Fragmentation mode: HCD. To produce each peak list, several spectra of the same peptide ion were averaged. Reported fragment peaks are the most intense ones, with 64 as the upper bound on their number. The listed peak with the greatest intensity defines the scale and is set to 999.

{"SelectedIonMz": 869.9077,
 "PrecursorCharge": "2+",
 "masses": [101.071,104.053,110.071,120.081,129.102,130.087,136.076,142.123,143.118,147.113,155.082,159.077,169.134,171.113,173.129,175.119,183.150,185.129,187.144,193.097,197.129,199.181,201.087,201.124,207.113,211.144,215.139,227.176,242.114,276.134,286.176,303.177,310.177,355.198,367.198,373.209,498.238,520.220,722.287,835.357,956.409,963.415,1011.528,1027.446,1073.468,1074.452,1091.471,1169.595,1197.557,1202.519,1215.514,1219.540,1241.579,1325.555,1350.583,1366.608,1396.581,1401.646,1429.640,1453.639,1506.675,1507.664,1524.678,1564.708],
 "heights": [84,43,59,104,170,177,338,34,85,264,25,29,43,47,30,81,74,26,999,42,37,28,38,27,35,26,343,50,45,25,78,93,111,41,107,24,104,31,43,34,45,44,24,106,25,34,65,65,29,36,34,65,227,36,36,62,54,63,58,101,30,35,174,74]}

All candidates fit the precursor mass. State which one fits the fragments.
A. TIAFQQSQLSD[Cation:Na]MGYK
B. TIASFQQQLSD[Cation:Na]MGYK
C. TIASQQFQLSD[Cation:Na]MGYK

Candidate B. The counts of b and y ions that match are 13 for A, 17 for B and 15 for C.

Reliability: 99%
Fragment matches: 101.071: imm Q | 104.053: imm M | 120.081: imm F | 129.102: y1-H2O+ | 130.087: y1-NH3+ | 136.076: imm Y | 147.113: y1+ | 159.077: internal AS | 173.129: internal LS-CO | 185.129: internal IA | 187.144: a2+ | 197.129: b2-H2O+ | 201.124: internal LS | 215.139: b2+ | 276.134: internal FQ | 286.176: b3+ | 310.177: y2+ | 355.198: b4-H2O+ | 367.198: y3+ | 373.209: b4+ | 498.238: y4+ | 722.287: y6+ | 835.357: y7+ | 963.415: y8+ | 1073.468: y9-H2O+ | 1074.452: y9-NH3+ | 1091.471: y9+ | 1202.519: y10-NH3+ | 1219.540: y10+ | 1241.579: b11+ | 1366.608: y11+ | 1401.646: a13+ | 1429.640: b13+ | 1453.639: y12+ | 1506.675: y13-H2O+ | 1507.664: y13-NH3+ | 1524.678: y13+